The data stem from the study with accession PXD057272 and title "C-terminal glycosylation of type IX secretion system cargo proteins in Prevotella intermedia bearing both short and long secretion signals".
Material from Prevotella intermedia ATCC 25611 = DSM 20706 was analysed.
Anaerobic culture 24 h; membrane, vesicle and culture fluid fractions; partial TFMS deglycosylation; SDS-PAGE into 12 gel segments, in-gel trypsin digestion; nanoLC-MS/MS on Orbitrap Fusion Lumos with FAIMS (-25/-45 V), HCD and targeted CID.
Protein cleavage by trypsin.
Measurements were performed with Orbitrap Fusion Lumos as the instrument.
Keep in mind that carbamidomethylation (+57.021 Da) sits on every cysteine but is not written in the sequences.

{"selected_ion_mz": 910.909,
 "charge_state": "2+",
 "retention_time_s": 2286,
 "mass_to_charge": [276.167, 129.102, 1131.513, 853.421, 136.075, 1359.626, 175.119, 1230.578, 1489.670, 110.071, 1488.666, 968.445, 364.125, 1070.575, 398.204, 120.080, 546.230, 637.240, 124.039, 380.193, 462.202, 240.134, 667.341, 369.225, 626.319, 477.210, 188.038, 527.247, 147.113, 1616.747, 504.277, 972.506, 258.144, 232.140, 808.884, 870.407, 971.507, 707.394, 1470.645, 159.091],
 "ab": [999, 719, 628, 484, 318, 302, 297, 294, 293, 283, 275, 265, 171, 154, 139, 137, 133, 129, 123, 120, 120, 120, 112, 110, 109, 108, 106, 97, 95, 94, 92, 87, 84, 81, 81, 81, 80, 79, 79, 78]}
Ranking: {"GM(ox)KEEVYDWYLDTR": "almost certain, 99%"}
Modifications: oxidation on M2
Calculated monoisotopic mass: 1819.8087 Da
Intensity explained: 66%
Organism: Prevotella intermedia
Neutral mass: 1819.803 Da
Stretches of unproven order: G1-M2, L11-D12
Peak assignments: 175.119 = y1, 276.167 = y2, 504.277 = y4, 667.341 = y5, 853.421 = y6, 968.445 = y7, 1131.513 = y8, 1230.578 = y9, 1359.626 = y10, 1488.666 = y11, 1616.747 = y12, 808.884 = y12 2+, 462.202 = b4, 1470.645 = y11-H2O, 398.204 = b4-CH4SO, 527.247 = b5-CH4SO, 626.319 = b6-CH4SO, 240.134 = int(KE-H2O), 258.144 = int(KE), 136.075 = Imm-Y, 159.091 = Imm-W, 1489.670 = y11 M+1